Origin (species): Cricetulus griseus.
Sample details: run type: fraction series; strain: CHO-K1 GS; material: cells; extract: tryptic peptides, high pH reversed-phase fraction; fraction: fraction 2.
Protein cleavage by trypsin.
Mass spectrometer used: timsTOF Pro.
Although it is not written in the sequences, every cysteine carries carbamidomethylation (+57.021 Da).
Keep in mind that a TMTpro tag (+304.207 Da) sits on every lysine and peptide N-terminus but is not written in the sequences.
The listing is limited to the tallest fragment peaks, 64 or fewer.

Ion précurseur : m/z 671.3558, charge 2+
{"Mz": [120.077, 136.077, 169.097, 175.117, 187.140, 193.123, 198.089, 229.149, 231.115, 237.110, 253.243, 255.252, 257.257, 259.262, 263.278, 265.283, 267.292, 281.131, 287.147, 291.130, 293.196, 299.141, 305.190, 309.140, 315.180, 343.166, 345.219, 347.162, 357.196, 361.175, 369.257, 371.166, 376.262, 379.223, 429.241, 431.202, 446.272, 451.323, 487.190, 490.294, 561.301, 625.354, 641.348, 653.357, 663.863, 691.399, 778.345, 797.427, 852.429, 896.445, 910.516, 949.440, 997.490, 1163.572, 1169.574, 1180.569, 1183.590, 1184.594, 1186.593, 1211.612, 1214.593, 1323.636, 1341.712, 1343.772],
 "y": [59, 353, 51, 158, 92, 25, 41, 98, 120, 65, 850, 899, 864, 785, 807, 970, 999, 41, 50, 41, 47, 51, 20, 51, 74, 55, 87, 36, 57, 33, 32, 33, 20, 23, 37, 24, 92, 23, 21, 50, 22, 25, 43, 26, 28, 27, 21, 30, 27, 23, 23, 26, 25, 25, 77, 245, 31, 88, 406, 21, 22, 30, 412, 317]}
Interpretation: ANYQDTIGR - more likely than not, 75% / other - less likely, 25%
Assigned peaks:
- precursor, 1341.712
- imm. Y, 136.077
- y1, 175.117
- y4, 446.272
- y3, 345.219
- b2, 490.294
- y4-NH3, 429.241
- y7, 852.429
- b3, 653.357
- y8-NH3, 949.440
- a3, 625.354
- b6, 997.490
- b5, 896.445
- y5, 561.301